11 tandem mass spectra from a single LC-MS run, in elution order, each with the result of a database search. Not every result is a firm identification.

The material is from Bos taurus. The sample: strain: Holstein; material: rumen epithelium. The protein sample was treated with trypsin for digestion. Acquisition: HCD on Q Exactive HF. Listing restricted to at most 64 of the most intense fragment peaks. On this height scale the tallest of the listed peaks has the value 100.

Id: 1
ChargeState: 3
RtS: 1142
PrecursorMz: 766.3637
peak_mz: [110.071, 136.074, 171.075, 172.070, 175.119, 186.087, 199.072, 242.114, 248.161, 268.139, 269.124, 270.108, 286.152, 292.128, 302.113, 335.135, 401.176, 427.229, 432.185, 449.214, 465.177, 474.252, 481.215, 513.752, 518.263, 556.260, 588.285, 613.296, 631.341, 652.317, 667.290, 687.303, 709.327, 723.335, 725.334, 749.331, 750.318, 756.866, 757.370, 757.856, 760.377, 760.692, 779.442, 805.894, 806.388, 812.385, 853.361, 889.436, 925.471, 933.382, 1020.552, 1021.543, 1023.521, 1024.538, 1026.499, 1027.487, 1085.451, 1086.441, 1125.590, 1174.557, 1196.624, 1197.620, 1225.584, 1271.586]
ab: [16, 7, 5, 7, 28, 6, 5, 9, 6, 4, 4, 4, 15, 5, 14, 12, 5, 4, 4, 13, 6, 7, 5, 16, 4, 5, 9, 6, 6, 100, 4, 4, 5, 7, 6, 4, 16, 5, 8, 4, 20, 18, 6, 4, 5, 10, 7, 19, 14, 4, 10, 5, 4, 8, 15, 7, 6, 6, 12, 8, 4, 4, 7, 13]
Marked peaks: immonium H = 110.071, y1 = 175.119, b2-NH3 = 199.072, b3-H2O = 269.124, b3-NH3 = 270.108, int(ERN(deam)) = 401.176, y8(2+) = 513.752, y4 = 518.263, b11-H2O(2+) = 556.260, y11(2+) = 613.296, y5 = 631.341, b6 = 687.303, p-NH3(3+) = 760.692, y15(2+) = 805.894, y15(2+)+i = 806.388, y7 = 889.436, y8 = 1026.499, y11 = 1225.584, b13 = 1271.586
Proposed peptide: QSAERN(deam)SNLAGAAHEELQQSR
How sure: 75%
Also possible: QSAER(cit)NSNLAGAAHEELQQSR [5%]; Q(deam)SAERNSNLAGAAHEELQQSR [5%]
Positional isomers that this scan does not fully resolve.

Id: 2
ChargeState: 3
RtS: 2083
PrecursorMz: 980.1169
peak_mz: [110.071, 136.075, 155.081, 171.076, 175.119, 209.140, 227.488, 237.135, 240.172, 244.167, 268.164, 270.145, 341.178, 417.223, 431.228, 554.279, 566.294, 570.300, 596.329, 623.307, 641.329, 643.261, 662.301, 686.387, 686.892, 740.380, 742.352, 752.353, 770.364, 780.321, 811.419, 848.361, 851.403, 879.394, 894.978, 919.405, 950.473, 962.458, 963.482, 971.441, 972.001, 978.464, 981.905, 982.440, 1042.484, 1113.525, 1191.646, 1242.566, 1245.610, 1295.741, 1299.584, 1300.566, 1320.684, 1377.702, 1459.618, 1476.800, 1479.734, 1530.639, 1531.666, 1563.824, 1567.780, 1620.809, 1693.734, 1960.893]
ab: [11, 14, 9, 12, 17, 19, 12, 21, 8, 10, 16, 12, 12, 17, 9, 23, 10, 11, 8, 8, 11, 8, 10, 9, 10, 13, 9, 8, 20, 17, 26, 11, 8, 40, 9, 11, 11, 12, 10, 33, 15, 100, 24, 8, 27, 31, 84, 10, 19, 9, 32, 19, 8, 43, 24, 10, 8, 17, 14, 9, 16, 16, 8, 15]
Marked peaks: immonium H = 110.071, immonium Y = 136.075, int(PG) = 155.081, y1 = 175.119, a2 = 209.140, b2 = 237.135, int(PGL) = 268.164, y4 = 417.223, int(PGLY) = 431.228, y5 = 554.279, b12(2+) = 623.307, int(PGLYAC(cam)) = 662.301, y7 = 740.380, b7 = 780.321, y8 = 811.419, a8 = 851.403, b8 = 879.394, a9 = 950.473, y9 = 971.441, b9 = 978.464, y10 = 1042.484, y11 = 1113.525, y12 = 1242.566, b12 = 1245.610, y13 = 1299.584, y14 = 1459.618, b14 = 1479.734, y15 = 1530.639, y16 = 1693.734, y19 = 1960.893
Proposed peptide: HVN(deam)GQDQVVPGLYAC(cam)GEAAC(cam)ASVHGANR
How sure: 90%
Elemental formula: C121H188N40O42S2; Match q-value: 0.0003

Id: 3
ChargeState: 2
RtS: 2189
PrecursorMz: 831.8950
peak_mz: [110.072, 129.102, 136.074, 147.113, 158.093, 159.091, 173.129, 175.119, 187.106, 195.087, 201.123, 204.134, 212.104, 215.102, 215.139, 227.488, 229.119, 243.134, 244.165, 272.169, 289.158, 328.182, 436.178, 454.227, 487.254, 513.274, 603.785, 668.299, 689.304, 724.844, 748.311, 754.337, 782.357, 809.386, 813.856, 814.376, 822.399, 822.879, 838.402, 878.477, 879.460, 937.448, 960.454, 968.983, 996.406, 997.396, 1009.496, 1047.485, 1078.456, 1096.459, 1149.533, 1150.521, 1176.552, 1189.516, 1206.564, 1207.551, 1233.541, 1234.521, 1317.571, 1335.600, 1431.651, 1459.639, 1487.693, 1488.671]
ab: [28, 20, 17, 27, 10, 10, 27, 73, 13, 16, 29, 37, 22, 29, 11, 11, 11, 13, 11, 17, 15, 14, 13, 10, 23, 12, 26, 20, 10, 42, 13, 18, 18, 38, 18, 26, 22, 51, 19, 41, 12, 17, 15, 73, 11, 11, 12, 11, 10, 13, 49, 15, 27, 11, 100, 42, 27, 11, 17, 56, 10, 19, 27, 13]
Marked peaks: y1-H2O = 129.102, y1 = 147.113, int(SL-CO) = 173.129, a2 = 187.106, int(SL) = 201.123, y2 = 204.134, b2 = 215.102, int(IE-CO) = 215.139, int(DI) = 229.119, int(IE) = 243.134, b3 = 328.182, y5 = 487.254, y12(2+) = 603.785, y13(2+) = 668.299, y14(2+) = 724.844, b7 = 748.311, y15(2+) = 782.357, p-H2O(2+) = 822.879, b10 = 1047.485, y11 = 1149.533, b11 = 1176.552, y12-NH3 = 1189.516, y12 = 1206.564, b12 = 1233.541, y13-H2O = 1317.571, y13 = 1335.600, y14-NH3 = 1431.651, b14 = 1459.639
Proposed peptide: VDIEGPDVSLEGPEGK plus a sodium ion in place of a proton (+21.982 Da), site not determined
How sure: 90%

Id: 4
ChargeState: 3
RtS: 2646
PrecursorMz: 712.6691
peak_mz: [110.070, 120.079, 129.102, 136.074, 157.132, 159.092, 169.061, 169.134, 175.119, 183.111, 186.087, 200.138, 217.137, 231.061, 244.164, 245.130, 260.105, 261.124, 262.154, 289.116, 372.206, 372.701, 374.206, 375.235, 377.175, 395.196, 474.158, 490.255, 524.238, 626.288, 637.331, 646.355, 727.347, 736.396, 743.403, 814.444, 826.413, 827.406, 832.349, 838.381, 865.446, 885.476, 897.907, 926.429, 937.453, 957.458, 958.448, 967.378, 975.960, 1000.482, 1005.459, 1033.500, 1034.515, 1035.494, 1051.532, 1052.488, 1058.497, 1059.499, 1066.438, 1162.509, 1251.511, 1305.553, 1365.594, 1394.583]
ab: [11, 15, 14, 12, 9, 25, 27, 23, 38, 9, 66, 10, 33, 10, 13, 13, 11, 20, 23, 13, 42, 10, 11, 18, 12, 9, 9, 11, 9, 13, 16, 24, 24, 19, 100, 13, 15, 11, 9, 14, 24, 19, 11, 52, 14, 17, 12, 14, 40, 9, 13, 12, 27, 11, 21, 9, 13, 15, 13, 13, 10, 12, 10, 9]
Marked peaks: b2-NH3 = 169.061, y1 = 175.119, b2 = 186.087, y2 = 262.154, y7(2+) = 372.206, y3 = 375.235, y4 = 490.255, y6 = 646.355, y7 = 743.403, y8 = 814.444, y9 = 885.476, y17(2+) = 897.907, y18(2+) = 926.429, y19(2+) = 975.960, b10 = 1005.459, b13-NH3 = 1305.553
Proposed peptide: GQVGGEINVEMDAAPGVDLSR with a sodium ion in place of a proton (+21.982 Da); the site is not settled
How sure: 90%

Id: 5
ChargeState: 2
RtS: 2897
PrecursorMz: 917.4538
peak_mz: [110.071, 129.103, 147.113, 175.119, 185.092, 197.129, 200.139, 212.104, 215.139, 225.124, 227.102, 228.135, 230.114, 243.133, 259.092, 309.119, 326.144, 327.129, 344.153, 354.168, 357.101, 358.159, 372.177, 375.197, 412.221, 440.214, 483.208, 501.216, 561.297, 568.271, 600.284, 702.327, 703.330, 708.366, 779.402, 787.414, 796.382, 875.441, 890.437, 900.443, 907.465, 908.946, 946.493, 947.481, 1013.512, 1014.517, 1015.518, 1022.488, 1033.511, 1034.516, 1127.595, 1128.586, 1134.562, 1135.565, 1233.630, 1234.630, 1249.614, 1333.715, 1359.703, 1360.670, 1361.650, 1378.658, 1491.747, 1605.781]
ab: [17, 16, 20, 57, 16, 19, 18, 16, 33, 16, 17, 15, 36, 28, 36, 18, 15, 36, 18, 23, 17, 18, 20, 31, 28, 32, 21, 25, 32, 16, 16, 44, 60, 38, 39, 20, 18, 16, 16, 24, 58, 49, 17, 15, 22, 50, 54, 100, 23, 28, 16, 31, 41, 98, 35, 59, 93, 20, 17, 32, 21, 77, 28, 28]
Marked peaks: y1-H2O = 129.103, y1 = 147.113, a2 = 215.139, b2-H2O = 225.124, b2 = 243.133, b3-H2O = 354.168, b3 = 372.177, b4-H2O = 483.208, b4 = 501.216, b5 = 600.284, y7 = 875.441, y8 = 946.493, y9-H2O = 1015.518, y9 = 1033.511, y9+i = 1034.516, y10 = 1134.562, y10+i = 1135.565, y11 = 1233.630, y11+i = 1234.630
Proposed peptide: ELEEVVTSALQQETEK as its M+1 isotope
How sure: 85%
Elemental formula: C77H129N19O32

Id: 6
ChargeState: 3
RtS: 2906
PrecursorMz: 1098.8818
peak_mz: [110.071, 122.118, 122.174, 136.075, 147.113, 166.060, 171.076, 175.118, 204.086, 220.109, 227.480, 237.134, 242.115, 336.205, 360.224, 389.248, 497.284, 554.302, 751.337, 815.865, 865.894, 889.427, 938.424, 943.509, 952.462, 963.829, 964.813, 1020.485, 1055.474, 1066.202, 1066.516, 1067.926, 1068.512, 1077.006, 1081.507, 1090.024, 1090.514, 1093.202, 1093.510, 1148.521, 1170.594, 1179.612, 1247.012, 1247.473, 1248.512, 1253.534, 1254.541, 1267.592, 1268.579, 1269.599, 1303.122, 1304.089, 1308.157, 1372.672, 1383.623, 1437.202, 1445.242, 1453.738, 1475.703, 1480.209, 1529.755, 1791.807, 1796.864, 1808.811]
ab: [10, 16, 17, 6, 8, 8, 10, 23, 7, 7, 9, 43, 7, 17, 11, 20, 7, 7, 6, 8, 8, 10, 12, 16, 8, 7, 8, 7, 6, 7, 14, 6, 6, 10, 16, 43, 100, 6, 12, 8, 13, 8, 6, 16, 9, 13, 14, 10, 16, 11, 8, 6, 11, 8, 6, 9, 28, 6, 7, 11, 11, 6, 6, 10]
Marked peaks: immonium H = 110.071, y1 = 147.113, b2 = 237.134, b3 = 336.205, b14(2+) = 751.337, b15(2+) = 815.865, y9 = 889.427, b9 = 938.424, p-NH3(3+) = 1093.202, y12 = 1170.594, y29(2+) = 1480.209, y30(2+) = 1529.755
Proposed peptide: VHVSEEGAEPEAMLEVLGPKPALPAGTEDTAK, carrying a sodium ion in place of a proton (+21.982 Da) at an undetermined site
How sure: 40%

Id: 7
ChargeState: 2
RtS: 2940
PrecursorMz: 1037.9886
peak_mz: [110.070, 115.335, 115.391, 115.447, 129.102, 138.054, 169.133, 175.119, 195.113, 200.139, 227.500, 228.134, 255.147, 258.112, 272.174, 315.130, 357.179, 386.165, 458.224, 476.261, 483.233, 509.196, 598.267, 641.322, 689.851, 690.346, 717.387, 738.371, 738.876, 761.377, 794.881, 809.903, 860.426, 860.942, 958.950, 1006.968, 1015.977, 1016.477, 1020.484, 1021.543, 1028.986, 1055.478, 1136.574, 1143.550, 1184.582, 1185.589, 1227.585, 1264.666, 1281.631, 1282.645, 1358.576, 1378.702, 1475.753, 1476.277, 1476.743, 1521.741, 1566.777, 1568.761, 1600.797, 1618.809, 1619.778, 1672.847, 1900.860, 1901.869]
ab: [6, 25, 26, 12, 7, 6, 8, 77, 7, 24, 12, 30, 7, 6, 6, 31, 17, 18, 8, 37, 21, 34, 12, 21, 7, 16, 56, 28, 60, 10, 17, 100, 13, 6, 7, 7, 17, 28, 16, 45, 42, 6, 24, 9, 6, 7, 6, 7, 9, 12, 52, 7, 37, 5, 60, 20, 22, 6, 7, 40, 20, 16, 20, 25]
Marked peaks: no assignments
Proposed peptide: none found

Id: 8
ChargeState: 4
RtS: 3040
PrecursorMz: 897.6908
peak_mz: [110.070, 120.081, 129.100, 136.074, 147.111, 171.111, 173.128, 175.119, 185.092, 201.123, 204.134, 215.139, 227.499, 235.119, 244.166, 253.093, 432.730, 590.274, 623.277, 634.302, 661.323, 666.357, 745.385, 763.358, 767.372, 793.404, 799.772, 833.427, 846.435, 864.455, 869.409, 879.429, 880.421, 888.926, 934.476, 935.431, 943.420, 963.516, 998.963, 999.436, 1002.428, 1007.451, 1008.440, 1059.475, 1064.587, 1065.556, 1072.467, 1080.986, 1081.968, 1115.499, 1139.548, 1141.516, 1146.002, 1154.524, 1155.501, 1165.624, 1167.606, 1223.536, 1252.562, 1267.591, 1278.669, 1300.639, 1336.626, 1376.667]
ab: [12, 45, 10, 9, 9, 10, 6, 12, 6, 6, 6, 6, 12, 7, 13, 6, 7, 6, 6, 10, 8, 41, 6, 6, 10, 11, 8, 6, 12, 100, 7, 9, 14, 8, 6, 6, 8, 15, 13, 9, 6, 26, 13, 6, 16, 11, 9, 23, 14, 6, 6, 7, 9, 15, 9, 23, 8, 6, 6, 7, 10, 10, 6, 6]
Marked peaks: immonium H = 110.070, immonium F = 120.081, y1 = 147.111, int(GL) = 171.111, int(LS-CO) = 173.128, int(LS) = 201.123, y2 = 204.134, int(IT) = 215.139, int(PH) = 235.119, b2 = 253.093, y8(2+) = 432.730, b11-NH3(2+) = 590.274, b12(2+) = 634.302, y6 = 666.357, b15(2+) = 763.358, y8-H2O = 846.435, y8 = 864.455, b19(2+) = 943.420, y9 = 963.516, b20(2+) = 1007.451, y10 = 1064.587, b21-NH3(2+) = 1072.467, b21(2+) = 1080.986, b22-NH3(2+) = 1146.002, b22(2+) = 1154.524, y11 = 1165.624, b24-H2O(2+) = 1252.562, b12 = 1267.591
Proposed peptide: HDKEGLLSMANAGSNTN(deam)GSQFFITTVPTPHLDGK as its M+2 isotope
How sure: 85%
Elemental formula: C155H241N43O53S

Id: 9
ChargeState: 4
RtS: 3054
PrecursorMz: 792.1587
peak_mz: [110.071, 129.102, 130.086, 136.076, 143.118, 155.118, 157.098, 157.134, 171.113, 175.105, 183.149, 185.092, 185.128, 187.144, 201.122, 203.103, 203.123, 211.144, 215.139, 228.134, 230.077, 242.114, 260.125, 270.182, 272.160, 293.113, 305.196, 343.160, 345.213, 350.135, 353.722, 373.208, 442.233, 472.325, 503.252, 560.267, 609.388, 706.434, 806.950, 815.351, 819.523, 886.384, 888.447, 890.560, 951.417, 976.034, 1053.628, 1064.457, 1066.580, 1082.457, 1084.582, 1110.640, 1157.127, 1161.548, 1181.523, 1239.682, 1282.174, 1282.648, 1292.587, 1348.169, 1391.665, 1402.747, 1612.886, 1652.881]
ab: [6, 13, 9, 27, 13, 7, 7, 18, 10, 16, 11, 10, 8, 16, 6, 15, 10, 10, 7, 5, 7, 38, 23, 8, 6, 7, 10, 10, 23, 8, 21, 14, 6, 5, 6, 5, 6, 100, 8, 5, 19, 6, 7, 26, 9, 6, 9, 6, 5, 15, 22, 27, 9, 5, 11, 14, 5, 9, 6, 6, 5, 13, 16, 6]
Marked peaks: immonium H = 110.071, int(GV-CO) = 129.102, immonium Y = 136.076, int(GI-CO) = 143.118, int(GV) = 157.098, int(AL-CO) = 157.134, int(GI) = 171.113, a2 = 175.105, int(PI-CO) = 183.149, b2-H2O = 185.092, int(AL) = 185.128, int(TV) = 201.122, b2 = 203.103, int(PI) = 211.144, int(GDG) = 230.077, b3-H2O = 242.114, b3 = 260.125, int(GIV) = 270.182, int(TGI) = 272.160, int(YE) = 293.113, y5(2+) = 305.196, y6-NH3(2+) = 345.213, int(YEG) = 350.135, y6(2+) = 353.722, b4 = 373.208, y4 = 472.325, int(PIYE) = 503.252, y5 = 609.388, y6 = 706.434, y14(2+) = 806.950, y7 = 819.523, y8 = 890.560, y9 = 1053.628, y19(2+) = 1066.580, y10 = 1110.640, y11 = 1239.682, y12 = 1402.747, y14 = 1612.886
Proposed peptide: TTGIVMDSGDGVT(-h2o)HTVPIYEGYALPHAILR
How sure: 30%
Also possible: TTGIVMDSGDGVTHT(-h2o)VPIYEGYALPHAILR [30%]; TTGIVMDS(-h2o)GDGVTHTVPIYEGYALPHAILR [5%]; TTGIVMD(-h2o)SGDGVTHTVPIYEGYALPHAILR [5%]
Positional isomers that this scan does not fully resolve.

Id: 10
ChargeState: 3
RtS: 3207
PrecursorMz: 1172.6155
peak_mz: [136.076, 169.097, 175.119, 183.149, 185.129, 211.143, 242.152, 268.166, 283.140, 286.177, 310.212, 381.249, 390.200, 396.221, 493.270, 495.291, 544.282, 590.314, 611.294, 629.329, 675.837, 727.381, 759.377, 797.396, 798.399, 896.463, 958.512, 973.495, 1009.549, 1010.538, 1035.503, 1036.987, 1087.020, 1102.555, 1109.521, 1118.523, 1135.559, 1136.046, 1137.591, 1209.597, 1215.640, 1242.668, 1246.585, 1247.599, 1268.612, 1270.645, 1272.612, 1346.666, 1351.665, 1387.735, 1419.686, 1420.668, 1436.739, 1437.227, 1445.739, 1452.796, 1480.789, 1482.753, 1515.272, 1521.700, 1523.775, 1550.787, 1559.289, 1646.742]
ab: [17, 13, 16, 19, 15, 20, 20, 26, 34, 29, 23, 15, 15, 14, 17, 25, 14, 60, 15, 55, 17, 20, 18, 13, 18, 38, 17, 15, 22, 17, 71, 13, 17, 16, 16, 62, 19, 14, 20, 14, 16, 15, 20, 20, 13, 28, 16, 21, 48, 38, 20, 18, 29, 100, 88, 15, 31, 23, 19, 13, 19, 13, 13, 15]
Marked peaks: y1 = 175.119, b2 = 185.129, int(IAG) = 242.152, b3-H2O = 268.166, int(PQG) = 283.140, b3 = 286.177, b4-H2O = 381.249, y5 = 544.282, y7 = 759.377, y9 = 973.495, y10 = 1102.555, y11 = 1215.640, y12 = 1346.666, y26-H2O(2+) = 1436.739, y26-NH3(2+) = 1437.227, y13 = 1445.739, y28-NH3(2+) = 1515.272, y28(2+) = 1523.775, y29-NH3(2+) = 1550.787, y29(2+) = 1559.289
Proposed peptide: AITIAGVP(ox)QSVTECVKQICLVMLETLSQSPQGR
How sure: 75%
Also possible: AITIAGVPQSVTECVKQICLVM(ox)LETLSQSPQGR [15%]
Positional isomers that this scan does not fully resolve.

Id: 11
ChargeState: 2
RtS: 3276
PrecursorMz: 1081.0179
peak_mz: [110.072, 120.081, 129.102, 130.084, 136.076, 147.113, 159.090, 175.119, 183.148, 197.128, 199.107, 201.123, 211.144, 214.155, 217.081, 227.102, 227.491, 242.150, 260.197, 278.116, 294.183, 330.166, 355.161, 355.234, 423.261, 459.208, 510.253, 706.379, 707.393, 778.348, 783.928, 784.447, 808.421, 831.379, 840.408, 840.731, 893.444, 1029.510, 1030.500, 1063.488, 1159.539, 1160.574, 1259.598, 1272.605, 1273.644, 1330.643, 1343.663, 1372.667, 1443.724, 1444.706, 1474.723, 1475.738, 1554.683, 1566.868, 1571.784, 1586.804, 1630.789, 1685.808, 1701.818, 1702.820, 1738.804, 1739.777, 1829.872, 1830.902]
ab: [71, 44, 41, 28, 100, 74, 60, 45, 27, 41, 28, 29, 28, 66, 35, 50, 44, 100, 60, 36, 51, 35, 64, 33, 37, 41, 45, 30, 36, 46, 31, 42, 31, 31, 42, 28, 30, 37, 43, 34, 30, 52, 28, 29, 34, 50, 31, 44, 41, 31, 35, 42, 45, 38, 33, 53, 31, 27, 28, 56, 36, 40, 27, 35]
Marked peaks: y1-H2O = 129.102, y1-NH3 = 130.084, immonium Y = 136.076, y1 = 147.113, b2 = 217.081, y2 = 260.197, b3 = 330.166, y3 = 423.261, b4 = 459.208, b7 = 831.379, y17(2+) = 1030.500, y11 = 1330.643, y12 = 1443.724, b13 = 1554.683, y13 = 1571.784, y14-NH3 = 1685.808, y14 = 1702.820, b15 = 1738.804
Proposed peptide: TDLEMQIESLNEELAYLK with a sodium ion in place of a proton (+21.982 Da); the site is not settled
How sure: 90%